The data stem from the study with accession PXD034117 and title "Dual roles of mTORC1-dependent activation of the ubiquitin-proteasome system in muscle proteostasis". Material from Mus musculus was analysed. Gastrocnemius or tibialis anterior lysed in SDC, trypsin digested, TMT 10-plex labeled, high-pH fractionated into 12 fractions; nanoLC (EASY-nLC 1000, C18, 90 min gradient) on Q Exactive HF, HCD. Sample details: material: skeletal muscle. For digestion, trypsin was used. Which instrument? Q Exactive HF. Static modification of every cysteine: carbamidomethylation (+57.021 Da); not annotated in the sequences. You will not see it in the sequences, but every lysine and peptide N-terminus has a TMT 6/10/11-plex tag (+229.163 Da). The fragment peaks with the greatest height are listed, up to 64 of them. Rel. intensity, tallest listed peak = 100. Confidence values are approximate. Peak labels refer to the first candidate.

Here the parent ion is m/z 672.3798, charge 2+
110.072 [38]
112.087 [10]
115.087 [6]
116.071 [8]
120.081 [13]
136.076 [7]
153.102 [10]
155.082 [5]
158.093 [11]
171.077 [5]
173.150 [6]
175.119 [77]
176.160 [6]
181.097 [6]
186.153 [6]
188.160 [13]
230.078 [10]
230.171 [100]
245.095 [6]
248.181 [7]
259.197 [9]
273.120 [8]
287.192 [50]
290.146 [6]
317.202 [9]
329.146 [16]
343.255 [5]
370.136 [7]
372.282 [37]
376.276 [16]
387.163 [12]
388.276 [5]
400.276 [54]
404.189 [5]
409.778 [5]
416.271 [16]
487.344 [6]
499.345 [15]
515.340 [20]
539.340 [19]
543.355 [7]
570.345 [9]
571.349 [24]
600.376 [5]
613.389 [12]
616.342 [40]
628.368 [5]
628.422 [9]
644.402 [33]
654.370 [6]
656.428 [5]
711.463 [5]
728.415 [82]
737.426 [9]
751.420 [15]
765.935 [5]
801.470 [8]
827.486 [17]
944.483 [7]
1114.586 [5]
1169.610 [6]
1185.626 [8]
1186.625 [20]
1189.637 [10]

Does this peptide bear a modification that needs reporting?
No modifications to list.

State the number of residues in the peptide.
Peptide length = 10 residues.

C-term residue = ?
R (arginine).

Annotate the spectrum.
112.087 [imm R-NH3], 158.093 [y1-NH3+], 175.119 [y1+], 230.078 [internal-ND], 230.171 [whole tag], 259.197 [a1+], 273.120 [y2-NH3+], 287.192 [b1+], 290.146 [y2+], 329.146 [internal-VND], 372.282 [a2+], 387.163 [y3-NH3+], 400.276 [b2+], 404.189 [y3+], 499.345 [b3+], 613.389 [b4+], 616.342 [y5+], 728.415 [b5+], 827.486 [b6+], 944.483 [y8+]

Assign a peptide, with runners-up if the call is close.
GIVNDVINDR, probability 99%

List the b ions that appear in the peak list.
b1, b2, b3, b4, b5 and b6.